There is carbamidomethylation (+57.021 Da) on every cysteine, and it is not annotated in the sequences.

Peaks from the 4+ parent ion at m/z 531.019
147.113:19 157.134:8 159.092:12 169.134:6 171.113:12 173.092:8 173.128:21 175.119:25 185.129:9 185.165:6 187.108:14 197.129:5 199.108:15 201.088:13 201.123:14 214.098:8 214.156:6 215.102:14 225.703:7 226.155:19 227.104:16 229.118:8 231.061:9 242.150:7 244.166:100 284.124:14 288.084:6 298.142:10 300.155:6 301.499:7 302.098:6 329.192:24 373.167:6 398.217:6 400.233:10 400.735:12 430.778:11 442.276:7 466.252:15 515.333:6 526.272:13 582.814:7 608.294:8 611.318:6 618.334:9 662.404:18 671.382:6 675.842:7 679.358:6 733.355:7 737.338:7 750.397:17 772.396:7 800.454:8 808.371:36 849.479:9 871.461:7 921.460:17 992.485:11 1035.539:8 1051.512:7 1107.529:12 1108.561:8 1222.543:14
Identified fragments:
mz,ion
147.11,y1
187.11,a2
215.10,b2
226.16,y2-18
242.15,int. IAG
244.17,y2
284.12,b3-18
300.16,int. DAI
302.10,int. DDA
526.27,y9^2
582.81,y10^2
618.33,y11^2
675.84,y12^2
733.36,y13^2
Best hit: VDSIAGLDDAIAEAQRHDPK
Estimated confidence: high
Molecular formula: C89H145N27O33; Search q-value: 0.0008; Neutral mass: 2120.047 Da

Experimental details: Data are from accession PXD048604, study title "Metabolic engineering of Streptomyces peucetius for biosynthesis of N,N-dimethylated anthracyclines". This one is from Streptomyces peucetius subsp. caesius. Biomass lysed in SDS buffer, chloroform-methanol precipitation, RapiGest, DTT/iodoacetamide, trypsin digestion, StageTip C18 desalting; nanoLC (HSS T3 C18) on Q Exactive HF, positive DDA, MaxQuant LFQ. Protein digestion was performed with trypsin. These are HCD spectra acquired on Q Exactive HF.